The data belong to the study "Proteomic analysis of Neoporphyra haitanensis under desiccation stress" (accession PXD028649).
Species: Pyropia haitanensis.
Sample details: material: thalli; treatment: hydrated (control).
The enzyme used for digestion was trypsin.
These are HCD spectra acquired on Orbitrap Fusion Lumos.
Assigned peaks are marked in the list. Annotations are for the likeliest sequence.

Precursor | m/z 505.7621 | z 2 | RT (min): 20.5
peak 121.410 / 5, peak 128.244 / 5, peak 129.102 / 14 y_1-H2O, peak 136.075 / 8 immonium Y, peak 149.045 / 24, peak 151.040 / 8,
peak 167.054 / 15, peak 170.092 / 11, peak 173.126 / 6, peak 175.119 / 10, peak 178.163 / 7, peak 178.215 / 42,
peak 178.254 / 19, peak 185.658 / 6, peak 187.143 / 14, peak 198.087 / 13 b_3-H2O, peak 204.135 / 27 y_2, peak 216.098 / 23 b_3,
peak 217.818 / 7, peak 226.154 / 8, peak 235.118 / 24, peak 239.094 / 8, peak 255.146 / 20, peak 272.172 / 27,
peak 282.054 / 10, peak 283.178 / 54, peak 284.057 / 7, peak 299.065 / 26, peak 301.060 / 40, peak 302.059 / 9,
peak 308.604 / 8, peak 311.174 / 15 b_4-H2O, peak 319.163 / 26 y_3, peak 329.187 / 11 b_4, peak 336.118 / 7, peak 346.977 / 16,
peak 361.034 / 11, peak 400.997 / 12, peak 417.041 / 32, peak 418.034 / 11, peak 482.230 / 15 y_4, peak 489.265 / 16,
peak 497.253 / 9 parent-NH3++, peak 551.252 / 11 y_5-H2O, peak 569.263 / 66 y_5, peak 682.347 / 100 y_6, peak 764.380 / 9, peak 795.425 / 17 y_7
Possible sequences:
1. GGTIISYDGK	near certain, 99%
Elemental formula: C44H71N11O16
Theoretical neutral mass: 1009.5080 Da
Precursor error: +1.6 ppm
Share of listed intensity explained: 40%
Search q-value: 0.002
Residues whose order the peaks leave open: G1-T3, G9-K10